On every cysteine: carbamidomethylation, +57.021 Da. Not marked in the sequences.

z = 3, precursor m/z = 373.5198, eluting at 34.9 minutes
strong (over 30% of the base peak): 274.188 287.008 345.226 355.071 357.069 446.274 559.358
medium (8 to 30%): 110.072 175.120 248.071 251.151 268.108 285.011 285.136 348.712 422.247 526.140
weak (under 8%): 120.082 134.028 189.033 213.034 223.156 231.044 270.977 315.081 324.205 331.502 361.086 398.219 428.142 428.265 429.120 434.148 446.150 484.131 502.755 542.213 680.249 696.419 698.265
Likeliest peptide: N(+0.98)CFHITAVR
Match confidence: 0.99
Alternatives: none close
Modified residues: deamidation on N1
Molecular formula: C48H75N15O14S
Calculated monoisotopic mass: 1117.5339 Da
Precursor error: +3.3 ppm
Bond coverage: 7 of 8
Neutral mass: 1117.538 Da
Peak identities: y3 (345.226), y4 (446.274), y2 (274.188), y5 (559.358), y1 (175.120), internal FH (285.136), y6++ (348.712), immonium H (110.072), a2 (248.071), internal HI (251.151), y7++ (422.247), internal HI-CO (223.156), y6 (696.419), immonium F (120.082), internal FHI (398.219), y4-H2O (428.265)

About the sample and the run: Species of origin: Homo sapiens. The digestion used trypsin. The fragments were produced by HCD.